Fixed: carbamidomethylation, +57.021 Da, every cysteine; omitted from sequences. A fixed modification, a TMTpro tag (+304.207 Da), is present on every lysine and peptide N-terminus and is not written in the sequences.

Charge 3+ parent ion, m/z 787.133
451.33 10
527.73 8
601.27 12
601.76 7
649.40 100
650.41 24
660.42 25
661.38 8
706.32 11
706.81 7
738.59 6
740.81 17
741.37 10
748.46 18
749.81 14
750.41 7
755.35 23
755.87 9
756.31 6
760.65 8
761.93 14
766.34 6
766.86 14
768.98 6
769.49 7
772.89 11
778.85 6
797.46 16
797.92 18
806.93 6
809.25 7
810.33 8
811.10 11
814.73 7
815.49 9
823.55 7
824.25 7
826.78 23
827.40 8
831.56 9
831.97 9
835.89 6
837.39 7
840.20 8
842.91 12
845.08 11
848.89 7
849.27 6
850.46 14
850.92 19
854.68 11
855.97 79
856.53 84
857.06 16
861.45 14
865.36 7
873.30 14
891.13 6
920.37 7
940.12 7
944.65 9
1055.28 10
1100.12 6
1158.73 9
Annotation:
ion	m/z
y1	451.33
y3	649.40
y4	748.46
y5	861.45
y8	1158.73
y12(2+)	850.92
b3	660.42
b6(2+)	527.73
b7(2+)	601.27
b9(2+)	706.32
b10(2+)	749.81
b12(2+)	855.97
b11-H2O(2+)	797.46
y3+i	650.41
b3+i	661.38
Peptide: LLEPHCFPLSLVPTK - very high
Molecular formula: C98[13C]14H181N21[15N]4O27S
Explained intensity: 40%
Bonds covered: 8 of 14
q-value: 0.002
Measured neutral mass: 2358.377 Da

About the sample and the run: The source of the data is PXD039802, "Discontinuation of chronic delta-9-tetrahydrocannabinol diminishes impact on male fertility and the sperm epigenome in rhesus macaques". Sample: Macaca mulatta. Recorded for this sample: run type: fraction series; material: seminal fluid; mixed conditions: pre-THC, moderate THC, heavy THC and post-discontinuation samples plus pooled reference. The digestion used trypsin. Instrument: Orbitrap Fusion. Low-resolution MS/MS; allow 0.5 m/z on fragment masses.